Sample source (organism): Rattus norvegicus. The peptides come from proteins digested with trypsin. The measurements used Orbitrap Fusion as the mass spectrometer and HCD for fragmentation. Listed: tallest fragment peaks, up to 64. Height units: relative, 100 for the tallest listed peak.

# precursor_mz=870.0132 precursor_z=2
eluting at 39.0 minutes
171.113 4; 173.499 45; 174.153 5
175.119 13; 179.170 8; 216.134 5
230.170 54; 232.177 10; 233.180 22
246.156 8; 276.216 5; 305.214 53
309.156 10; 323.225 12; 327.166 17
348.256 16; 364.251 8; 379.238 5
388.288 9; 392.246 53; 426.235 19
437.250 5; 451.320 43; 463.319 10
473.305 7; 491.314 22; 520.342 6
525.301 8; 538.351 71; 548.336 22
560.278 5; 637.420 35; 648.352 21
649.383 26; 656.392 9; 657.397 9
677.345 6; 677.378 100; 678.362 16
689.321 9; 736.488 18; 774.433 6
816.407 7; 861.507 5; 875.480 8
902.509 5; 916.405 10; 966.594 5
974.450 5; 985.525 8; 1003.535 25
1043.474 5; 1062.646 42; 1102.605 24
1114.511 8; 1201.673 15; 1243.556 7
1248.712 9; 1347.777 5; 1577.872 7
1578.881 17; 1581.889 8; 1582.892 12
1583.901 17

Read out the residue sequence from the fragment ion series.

Precursor m/z 870.0132, charge 2+, neutral mass 1738.012 Da.

The y-ion series, read from the C-terminus, with a start of 19.018 (water plus a proton):
y1 451.320: +432.302 = K(+304.21)
y2 538.351: +87.031 = S
y3 637.420: +99.069 = V
y4 736.488: +99.068 = V
y? 1062.646: +326.158 = unidentified residues
y? 1248.712: +186.066 = maybe W, or A + D, or E + G; order not shown
y? 1347.777: +99.065 = V
Going from the last y ion to the whole peptide (MH+): 391.24 = S with the terminal +304.21

Starting from a proton (1.007), the b series reads from the N-terminus:
b1 392.246: +391.239 = S with the terminal +304.21
b2 491.314: +99.068 = V
b3 548.336: +57.022 = G
b4 677.378: +129.042 = E
b5 774.433: +97.055 = P
b6 875.480: +101.047 = T
b7 1003.535: +128.055 = Q
b8 1102.605: +99.070 = V
b9 1201.673: +99.068 = V
Step from the last b ion to MH+ less water: 519.34 = maybe K(+304.21) + S; order not shown

The peptide that matches is (tmtpro)-SVGEPTQVVSK(tmtpro), with a calculated mass of 1738.012 Da.

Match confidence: confident, 99%
What each peak is:
ion	m/z
b4	677.378
y2	538.351
cleaved tag	305.214
b1	392.246
y1	451.320
y7	1062.646
y3	637.420
a4	649.383
b7	1003.535
b8	1102.605
b3	548.336
b2	491.314
internal-PTQV	426.235
y4	736.488
internal-PTQ	327.166
b9	1201.673
a2	463.319
internal-PTQ-18	309.156
y9	1248.712
internal-PTQVV	525.301
b7-18	985.525
a1	364.251
b6	875.480
b2-18	473.305
a3	520.342
b5	774.433
prec-17^2	861.507
y10	1347.777